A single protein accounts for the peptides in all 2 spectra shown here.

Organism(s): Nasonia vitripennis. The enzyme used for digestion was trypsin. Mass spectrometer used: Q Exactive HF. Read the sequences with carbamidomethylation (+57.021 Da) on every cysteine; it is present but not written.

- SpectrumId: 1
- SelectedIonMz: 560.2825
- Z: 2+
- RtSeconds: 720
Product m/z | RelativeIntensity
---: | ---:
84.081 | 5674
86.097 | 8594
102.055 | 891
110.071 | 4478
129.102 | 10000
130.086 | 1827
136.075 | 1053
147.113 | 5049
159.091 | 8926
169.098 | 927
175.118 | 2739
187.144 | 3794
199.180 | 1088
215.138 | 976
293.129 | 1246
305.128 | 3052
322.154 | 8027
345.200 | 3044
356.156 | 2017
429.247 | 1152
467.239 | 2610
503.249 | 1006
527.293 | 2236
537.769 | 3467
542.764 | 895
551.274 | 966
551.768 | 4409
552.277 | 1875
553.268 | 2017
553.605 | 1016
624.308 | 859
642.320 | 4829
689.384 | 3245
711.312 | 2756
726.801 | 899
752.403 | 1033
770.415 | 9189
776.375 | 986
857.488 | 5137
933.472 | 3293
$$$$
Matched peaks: 147.11 y1+ +K | 527.29 y5+ | 642.32 y6+ +D | 770.42 y7+ +K | 933.47 y8+ +Y | 467.24 y8++ | 129.10 y1-H2O+ | 130.09 y1-NH3+ | 624.31 y6-H2O+ | 752.40 y7-H2O+ | 322.15 a2+ | 551.27 precursor-H2O++ | 551.77 precursor-NH3++ | 84.08 Imm-K-NH3 | 110.07 Imm-H | 136.08 Imm-Y | 159.09 Imm-W
Best candidate: WYKDGHSVK - 99%

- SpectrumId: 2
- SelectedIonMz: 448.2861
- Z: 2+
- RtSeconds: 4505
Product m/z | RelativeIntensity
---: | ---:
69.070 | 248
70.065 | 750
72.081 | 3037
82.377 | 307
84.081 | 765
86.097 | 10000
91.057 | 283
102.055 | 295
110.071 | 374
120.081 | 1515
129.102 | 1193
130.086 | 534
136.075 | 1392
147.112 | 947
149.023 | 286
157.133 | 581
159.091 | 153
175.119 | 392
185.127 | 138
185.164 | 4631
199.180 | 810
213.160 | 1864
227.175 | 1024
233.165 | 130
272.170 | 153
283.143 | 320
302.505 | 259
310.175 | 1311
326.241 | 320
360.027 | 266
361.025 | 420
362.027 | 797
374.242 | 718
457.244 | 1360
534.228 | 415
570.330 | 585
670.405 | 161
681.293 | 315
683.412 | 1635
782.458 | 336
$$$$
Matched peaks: 147.11 y1+ +K | 310.18 y2+ +Y | 457.24 y3+ +F | 570.33 y4+ +L | 683.41 y5+ +L | 213.16 b2+ +IV | 326.24 b3+ +L | 129.10 y1-H2O+ | 130.09 y1-NH3+ | 185.16 a2+ | 199.18 int(LL-CO) | 227.18 int(LL) | 374.24 int(LLF) | 72.08 Imm-V | 84.08 Imm-K-NH3 | 86.10 Imm-L/I | 120.08 Imm-F | 136.08 Imm-Y
Best candidate: IVLLFYK - 99%

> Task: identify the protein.
W2 domain-containing protein (100115368, A0A7M7LUF7).

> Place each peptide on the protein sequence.
IVLLFYK (364-370), WYKDGHSVK (382-390).

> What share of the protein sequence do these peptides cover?
16 of 420 amino acid residues (4%).